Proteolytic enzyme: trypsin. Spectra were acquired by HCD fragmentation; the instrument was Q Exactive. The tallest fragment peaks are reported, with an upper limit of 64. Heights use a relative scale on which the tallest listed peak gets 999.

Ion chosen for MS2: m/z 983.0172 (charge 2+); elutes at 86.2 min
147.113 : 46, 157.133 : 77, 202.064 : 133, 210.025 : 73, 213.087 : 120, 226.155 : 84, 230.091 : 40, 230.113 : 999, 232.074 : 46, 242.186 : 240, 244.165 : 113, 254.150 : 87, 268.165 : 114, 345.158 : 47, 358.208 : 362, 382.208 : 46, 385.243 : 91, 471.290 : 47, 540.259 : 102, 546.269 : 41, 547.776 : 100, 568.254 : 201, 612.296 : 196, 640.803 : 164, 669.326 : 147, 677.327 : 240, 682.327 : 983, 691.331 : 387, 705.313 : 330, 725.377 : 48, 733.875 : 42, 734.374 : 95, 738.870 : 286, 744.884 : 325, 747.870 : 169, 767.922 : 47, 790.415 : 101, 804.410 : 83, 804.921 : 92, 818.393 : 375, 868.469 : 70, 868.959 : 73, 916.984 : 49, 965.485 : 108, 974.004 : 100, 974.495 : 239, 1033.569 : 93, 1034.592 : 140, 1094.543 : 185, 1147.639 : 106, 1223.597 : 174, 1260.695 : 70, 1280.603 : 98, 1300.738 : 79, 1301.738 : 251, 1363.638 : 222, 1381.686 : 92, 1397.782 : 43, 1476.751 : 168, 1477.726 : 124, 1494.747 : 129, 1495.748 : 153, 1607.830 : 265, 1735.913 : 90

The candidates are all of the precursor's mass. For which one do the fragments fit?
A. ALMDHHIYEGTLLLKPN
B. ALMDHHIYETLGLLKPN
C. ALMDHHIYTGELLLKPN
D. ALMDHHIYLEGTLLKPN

ALMDHHIYLEGTLLKPN, choice D.

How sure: very high, 99%
Peak assignments: 230.11 [y2], 358.21 [y3], 471.29 [y4], 1147.64 [y10], 1260.70 [y11], 1397.78 [y12], 767.92 [y13++], 568.25 [b5], 705.31 [b6], 818.39 [b7], 1094.54 [b9], 547.78 [b9++], 1223.60 [b10], 612.30 [b10++], 1280.60 [b11], 640.80 [b11++], 691.33 [b12++], 1494.75 [b13], 747.87 [b13++], 1607.83 [b14], 804.41 [b14++], 1735.91 [b15], 868.47 [b15++], 916.98 [b16++], 213.09 [y2-NH3], 1363.64 [b12-H2O], 682.33 [b12-H2O++], 1476.75 [b13-H2O], 738.87 [b13-H2O++], 157.13 [a2], 540.26 [a5], 974.00 [precursor-H2O++], 974.50 [precursor-NH3++], 226.16 [int. KP], 242.19 [int. LK], 385.24 [int. GTLL], 1495.75 [b13 isotope]